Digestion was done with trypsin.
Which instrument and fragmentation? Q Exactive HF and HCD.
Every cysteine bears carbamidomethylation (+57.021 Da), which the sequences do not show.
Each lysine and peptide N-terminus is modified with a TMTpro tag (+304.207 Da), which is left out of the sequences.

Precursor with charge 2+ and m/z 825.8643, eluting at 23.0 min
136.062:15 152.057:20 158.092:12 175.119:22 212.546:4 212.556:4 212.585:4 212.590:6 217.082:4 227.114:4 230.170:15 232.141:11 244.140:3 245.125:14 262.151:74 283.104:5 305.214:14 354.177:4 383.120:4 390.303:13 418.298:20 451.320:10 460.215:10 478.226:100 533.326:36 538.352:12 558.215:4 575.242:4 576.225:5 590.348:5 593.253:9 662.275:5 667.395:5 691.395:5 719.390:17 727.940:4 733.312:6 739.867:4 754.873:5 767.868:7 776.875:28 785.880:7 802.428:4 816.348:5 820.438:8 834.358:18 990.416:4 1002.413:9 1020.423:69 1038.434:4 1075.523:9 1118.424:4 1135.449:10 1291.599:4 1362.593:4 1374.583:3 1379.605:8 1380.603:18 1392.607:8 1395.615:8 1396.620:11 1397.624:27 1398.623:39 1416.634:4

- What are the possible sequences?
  {"LDGETAS(ph)DSESR": "99%"}

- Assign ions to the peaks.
  y1-NH3: 158.092
y1: 175.119
int(SE): 217.082
y2-H2O: 244.140
y2-NH3: 245.125
y2: 262.151
intact tag: 305.214
a1: 390.303
b1: 418.298
y4-H2O: 460.215
y4: 478.226
b2: 533.326
y5-H2O: 575.242
y5-NH3: 576.225
b3: 590.348
y5: 593.253
y6-H3PO4: 662.275
a4: 691.395
b4: 719.390
y7-H3PO4: 733.312
precursor-H3PO4++: 776.875
b5-H2O: 802.428
b5: 820.438
y8-H3PO4: 834.358
y10-H3PO4: 1020.423
b8-H3PO4: 1075.523
y11-H3PO4: 1135.449
b10-H3PO4: 1291.599

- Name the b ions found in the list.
  b1, b2, b3, b4 and b5.

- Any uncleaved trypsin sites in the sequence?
  Missed cleavages: none.